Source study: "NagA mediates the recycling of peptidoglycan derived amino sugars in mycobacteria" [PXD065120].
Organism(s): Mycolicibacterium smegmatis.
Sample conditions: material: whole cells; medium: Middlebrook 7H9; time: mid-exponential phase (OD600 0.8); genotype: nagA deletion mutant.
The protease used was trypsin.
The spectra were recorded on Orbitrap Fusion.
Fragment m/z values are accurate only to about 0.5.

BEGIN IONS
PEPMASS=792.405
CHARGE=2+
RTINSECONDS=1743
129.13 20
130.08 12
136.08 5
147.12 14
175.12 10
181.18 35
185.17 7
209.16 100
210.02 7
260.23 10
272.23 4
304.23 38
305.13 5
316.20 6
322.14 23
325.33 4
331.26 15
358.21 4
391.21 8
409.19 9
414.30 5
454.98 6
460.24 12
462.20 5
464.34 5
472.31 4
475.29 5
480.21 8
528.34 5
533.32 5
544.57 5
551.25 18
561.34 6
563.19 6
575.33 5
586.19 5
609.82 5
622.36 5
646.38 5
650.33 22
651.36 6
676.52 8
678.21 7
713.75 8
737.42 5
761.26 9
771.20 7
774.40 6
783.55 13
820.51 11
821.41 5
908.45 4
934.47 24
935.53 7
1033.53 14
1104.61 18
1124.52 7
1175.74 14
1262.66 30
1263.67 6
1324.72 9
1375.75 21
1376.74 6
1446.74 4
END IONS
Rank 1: HAISAAVNGSTDEALK
How sure: very high
Modified residues: none; Chemical formula: C66H110N20O25; From protein: Glucosidase (MSMEG_0502, A0QPS6); Residues: 404-419; Organism: Mycolicibacterium smegmatis
Fragment assignments: 147.12 = y1 | 260.23 = y2 | 331.26 = y3 | 460.24 = y4 | 575.33 = y5 | 676.52 = y6 | 820.51 = y8 | 934.47 = y9 | 1033.53 = y10 | 1104.61 = y11 | 1175.74 = y12 | 1262.66 = y13 | 1375.75 = y14 | 1446.74 = y15 | 209.16 = b2 | 322.14 = b3 | 409.19 = b4 | 480.21 = b5 | 551.25 = b6 | 650.33 = b7 | 821.41 = b9 | 908.45 = b10 | 1124.52 = b12 | 1324.72 = b14 | 129.13 = y1-18 | 304.23 = b3-18 | 391.21 = b4-18 | 462.20 = b5-18 | 533.32 = b6-18 | 181.18 = a2 | 622.36 = a7 | 783.55 = prec-18^2+ | 651.36 = b7 isotope | 935.53 = y9 isotope | 1263.67 = y13 isotope | 1376.74 = y14 isotope